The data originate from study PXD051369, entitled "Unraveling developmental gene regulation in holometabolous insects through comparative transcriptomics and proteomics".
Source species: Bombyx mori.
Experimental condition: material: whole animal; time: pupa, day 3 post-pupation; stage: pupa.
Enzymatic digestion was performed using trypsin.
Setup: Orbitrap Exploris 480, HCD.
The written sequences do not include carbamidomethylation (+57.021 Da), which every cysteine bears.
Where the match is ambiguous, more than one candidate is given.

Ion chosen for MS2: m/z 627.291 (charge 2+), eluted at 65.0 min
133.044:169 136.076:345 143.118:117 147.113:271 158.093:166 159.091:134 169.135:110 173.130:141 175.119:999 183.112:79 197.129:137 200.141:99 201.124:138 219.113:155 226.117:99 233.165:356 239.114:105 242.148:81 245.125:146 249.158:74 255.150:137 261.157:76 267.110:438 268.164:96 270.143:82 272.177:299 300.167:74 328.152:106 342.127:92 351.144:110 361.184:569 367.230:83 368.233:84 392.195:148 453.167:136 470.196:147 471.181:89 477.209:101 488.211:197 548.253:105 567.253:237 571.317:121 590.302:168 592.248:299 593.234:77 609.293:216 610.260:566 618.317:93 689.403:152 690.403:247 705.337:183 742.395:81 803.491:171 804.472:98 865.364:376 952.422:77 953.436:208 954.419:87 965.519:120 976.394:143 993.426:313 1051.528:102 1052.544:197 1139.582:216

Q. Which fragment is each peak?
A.
133.044: C(cam) immonium
158.093: y1-NH3
159.091: W immonium
175.119: y1
233.165: a2
261.157: b2
488.211: y8-H2O(2+)
590.302: y5
705.337: y6
865.364: y7
976.394: y8-NH3
993.426: y8

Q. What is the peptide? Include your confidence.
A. FLQCDSAWAR
Estimated confidence: very high, 99%

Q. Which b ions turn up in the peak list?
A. b2.

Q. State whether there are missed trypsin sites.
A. None were missed.

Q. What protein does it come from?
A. BCL2-associated athanogene 6 (A0A8R2C816), residues 688 to 697 (shared; other genes: 6).

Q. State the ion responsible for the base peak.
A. At m/z 175.119 the ion is y1, which denotes the last residue (R), charge 1+.